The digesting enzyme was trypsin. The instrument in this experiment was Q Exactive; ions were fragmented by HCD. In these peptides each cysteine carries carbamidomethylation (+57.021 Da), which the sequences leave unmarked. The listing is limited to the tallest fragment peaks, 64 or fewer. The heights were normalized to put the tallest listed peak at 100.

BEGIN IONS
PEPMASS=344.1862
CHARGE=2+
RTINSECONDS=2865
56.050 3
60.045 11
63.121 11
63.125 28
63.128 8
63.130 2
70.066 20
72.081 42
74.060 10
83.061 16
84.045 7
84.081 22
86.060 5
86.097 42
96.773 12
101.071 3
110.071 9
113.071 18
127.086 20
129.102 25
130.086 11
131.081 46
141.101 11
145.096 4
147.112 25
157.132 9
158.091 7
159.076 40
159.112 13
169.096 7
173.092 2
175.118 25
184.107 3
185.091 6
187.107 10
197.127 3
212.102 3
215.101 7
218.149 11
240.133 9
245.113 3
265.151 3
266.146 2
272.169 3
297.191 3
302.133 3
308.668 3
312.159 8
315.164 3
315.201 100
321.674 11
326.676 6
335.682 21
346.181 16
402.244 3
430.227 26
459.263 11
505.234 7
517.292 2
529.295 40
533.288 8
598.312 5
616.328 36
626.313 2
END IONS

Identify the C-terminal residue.
Lysine, symbol K.

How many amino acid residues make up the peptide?
7 residues long.

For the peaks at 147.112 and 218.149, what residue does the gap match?
gap=71.037; residue=alanine (A); residue mass=71.037

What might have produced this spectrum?
* ASVDPAK	99%

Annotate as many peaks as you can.
y3 = 315.201 | a2 = 131.081 | Imm-V = 72.081 | b2 = 159.076 | y5 = 529.295 | y6 = 616.328 | y4 = 430.227 | y1-H2O = 129.102 | y1 = 147.112 | Imm-K-NH3 = 84.081 | Imm-P = 70.066 | internal-SV-CO = 159.112 | Imm-S = 60.045 | y1-NH3 = 130.086 | y2 = 218.149 | internal-PA-CO = 141.101 | internal-SV = 187.107 | b3-H2O = 240.133 | internal-VD = 215.101 | internal-PA = 169.096 | y6-H2O = 598.312 | y5(2+) = 265.151 | internal-SVD = 302.133 | y6(2+) = 308.668 | y3-H2O = 297.191